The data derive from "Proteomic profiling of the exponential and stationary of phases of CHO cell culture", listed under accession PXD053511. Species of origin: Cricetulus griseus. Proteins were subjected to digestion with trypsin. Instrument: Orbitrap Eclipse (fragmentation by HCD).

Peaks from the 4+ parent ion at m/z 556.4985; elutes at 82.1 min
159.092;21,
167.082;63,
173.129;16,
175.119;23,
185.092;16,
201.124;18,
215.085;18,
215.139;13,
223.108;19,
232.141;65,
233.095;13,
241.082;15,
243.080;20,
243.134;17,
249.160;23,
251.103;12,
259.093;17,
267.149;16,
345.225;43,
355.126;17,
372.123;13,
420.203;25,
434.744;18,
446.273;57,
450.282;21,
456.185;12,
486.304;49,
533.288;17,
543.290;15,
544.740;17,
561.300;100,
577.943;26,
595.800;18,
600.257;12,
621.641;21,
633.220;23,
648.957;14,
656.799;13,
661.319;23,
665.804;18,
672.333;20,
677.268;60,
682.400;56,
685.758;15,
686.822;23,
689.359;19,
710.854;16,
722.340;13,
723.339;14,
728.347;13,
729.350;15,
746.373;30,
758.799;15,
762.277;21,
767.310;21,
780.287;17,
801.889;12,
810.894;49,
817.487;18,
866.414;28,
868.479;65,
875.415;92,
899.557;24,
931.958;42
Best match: EMEENFALEAANYQDTIGR + a sodium ion in place of a proton (+21.982 Da) (site open) - 90%
Protein: Vimentin (VIM, P48670)
Residues: 328-346
Taxon: Cricetulus griseus
Measured neutral mass: 2221.965 Da
Ion assignments:
mz,ion
175.119,y1
232.141,y2
233.095,a2
243.080,b2-H2O
345.225,y3
372.123,b3-H2O
446.273,y4
543.290,y5-H2O
561.300,y5
633.220,b5
672.333,y6-NH3
686.822,y12 2+
689.359,y6
722.340,y13 2+
762.277,b6-H2O
780.287,b6